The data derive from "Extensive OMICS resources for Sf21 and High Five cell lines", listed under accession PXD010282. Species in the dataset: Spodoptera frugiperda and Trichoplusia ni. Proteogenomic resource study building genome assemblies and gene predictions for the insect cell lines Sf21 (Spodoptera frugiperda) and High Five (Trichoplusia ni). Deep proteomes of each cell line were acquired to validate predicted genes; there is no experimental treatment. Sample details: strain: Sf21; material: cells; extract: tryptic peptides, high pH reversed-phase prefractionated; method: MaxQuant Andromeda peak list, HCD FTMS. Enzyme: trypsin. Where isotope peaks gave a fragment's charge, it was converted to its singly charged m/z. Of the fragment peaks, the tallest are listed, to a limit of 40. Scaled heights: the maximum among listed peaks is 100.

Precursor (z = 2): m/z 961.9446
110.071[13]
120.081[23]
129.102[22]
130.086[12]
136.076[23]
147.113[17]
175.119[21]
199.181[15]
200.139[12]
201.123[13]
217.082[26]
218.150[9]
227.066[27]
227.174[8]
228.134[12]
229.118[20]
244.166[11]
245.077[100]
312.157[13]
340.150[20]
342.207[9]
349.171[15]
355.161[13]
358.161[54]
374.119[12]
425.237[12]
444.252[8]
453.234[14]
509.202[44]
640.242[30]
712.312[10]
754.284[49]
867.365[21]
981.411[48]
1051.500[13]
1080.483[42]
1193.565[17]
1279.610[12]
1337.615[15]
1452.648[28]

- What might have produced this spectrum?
  EDLLDGSIVNINMC(cam)SDK, almost certain

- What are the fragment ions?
  129.102 (y1-H2O) | 130.086 (y1-NH3) | 147.113 (y1) | 199.181 (LL-CO internal) | 200.139 (NI-CO internal) | 201.123 (SI internal) | 217.082 (a2) | 227.066 (b2-H2O) | 227.174 (LL internal) | 228.134 (NI internal) | 229.118 (DL internal) | 245.077 (b2) | 340.150 (b3-H2O) | 349.171 (y3) | 358.161 (b3) | 453.234 (b4-H2O) | 509.202 (y4) | 640.242 (y5) | 712.312 (b7-H2O) | 754.284 (y6) | 867.365 (y7) | 981.411 (y8) | 1080.483 (y9) | 1193.565 (y10) | 1337.615 (y12) | 1452.648 (y13)

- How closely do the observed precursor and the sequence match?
  Calculated m/z: 961.9453; error: -0.8 ppm.

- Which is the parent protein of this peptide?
  SFRICE_022475 (SFRICE_022475, A0A2H1WCU5, Spodoptera frugiperda), residues 178 to 194; the same sequence is also encoded elsewhere (other genes: 1).